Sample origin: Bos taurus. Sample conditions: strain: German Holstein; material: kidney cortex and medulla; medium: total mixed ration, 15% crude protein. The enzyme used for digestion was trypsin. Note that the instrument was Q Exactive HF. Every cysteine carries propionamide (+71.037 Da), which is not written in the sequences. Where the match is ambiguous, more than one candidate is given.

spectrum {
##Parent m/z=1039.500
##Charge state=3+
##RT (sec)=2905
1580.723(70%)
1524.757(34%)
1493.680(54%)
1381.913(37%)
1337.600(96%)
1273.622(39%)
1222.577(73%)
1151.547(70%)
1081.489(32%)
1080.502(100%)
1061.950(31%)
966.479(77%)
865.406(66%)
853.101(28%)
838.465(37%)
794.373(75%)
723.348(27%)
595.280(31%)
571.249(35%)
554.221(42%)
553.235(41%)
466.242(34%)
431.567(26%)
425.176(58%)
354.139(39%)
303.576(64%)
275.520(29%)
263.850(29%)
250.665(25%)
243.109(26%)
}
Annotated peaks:
243.11: b(3)
354.14: b(4)-17
425.18: b(5)-17
466.24: y(3)
553.24: b(6)-18
554.22: b(6)-17
571.25: b(6)
595.28: y(4)
723.35: y(5)
794.37: y(6)
865.41: y(7)
966.48: y(8)
1080.50: y(9)
1151.55: y(10)
1222.58: y(11)
1273.62: y(23)(2+)
1337.60: y(12)
1493.68: y(14)
1580.72: y(15)
Candidate sequences:
#1 QGGQAEPLQKEELQSGVDAANTAAQEYQR	0.99
Calculated mass: 3115.4806 Da
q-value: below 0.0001
Species: Bos taurus
Neutral mass: 3115.478 Da
Order not fixed by the main ion series: Q1-G3, Q4-E6, P7-Q14, G16-V17, Y27-R29